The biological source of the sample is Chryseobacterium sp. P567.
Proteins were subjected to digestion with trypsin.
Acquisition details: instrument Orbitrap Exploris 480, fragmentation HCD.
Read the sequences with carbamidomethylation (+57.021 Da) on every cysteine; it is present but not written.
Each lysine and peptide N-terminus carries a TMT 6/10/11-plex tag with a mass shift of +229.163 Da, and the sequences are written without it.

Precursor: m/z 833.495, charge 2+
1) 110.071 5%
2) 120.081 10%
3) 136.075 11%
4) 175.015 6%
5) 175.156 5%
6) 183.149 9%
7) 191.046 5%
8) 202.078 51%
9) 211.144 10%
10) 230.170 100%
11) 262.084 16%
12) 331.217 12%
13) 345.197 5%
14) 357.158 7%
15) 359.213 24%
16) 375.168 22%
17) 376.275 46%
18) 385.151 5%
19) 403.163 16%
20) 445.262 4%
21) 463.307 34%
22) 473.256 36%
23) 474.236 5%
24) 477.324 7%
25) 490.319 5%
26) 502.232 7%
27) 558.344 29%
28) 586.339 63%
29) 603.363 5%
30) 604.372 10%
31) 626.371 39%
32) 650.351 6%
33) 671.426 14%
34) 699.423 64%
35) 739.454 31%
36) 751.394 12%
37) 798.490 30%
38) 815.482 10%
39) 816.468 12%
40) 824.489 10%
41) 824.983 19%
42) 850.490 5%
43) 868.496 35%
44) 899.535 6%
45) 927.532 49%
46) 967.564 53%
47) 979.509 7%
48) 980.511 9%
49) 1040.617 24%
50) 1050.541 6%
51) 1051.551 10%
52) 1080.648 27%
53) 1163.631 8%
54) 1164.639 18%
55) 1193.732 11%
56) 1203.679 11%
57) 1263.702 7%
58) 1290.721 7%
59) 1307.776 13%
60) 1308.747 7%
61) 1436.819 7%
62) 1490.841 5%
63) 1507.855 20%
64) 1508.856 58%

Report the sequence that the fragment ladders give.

The neutral mass is 1664.975 Da for the 2+ precursor at m/z 833.495.

y series from the C-terminal end, starting value H2O + H+ (19.018):
y1 376.275: +357.257 = K(+229.16)
y2 463.307: +87.032 = S
y3 626.371: +163.064 = Y
y4 739.454: +113.083 = L/I
y5 868.496: +129.042 = E
y6 967.564: +99.068 = V
y7 1080.648: +113.084 = L/I
y8 1193.732: +113.084 = L/I
y9 1307.776: +114.044 = N
Between the last y ion and the whole peptide (MH+): 358.21 = E with the terminal +229.16

Take a proton (1.007) as the start and read the b series from the N-terminus:
b1 359.213: +358.206 = E with the terminal +229.16
b2 473.256: +114.043 = N
b3 586.339: +113.083 = L/I
b4 699.423: +113.084 = L/I
b5 798.490: +99.067 = V
b6 927.532: +129.042 = E
b7 1040.617: +113.085 = L/I
b8 1203.679: +163.062 = Y
b9 1290.721: +87.042 = S
Delta (MH+ - H2O - last b): 357.25 = K(+229.16)

Sequence matched: ENLIVELYSK (theoretical mass 1664.975 Da). Note that the steps do not separate L from I.

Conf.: secure, 99%
Explained peaks:
136.075  Imm-Y
230.170  whole tag
331.217  a1
359.213  b1
376.275  y1
445.262  a2
463.307  y2
473.256  b2
558.344  a3
586.339  b3
626.371  y3
671.426  a4
699.423  b4
739.454  y4
798.490  b5
824.489  p-H2O^2
824.983  p-NH3^2
850.490  y5-H2O
868.496  y5
899.535  a6
927.532  b6
967.564  y6
1040.617  b7
1080.648  y7
1193.732  y8
1203.679  b8
1290.721  b9
1307.776  y9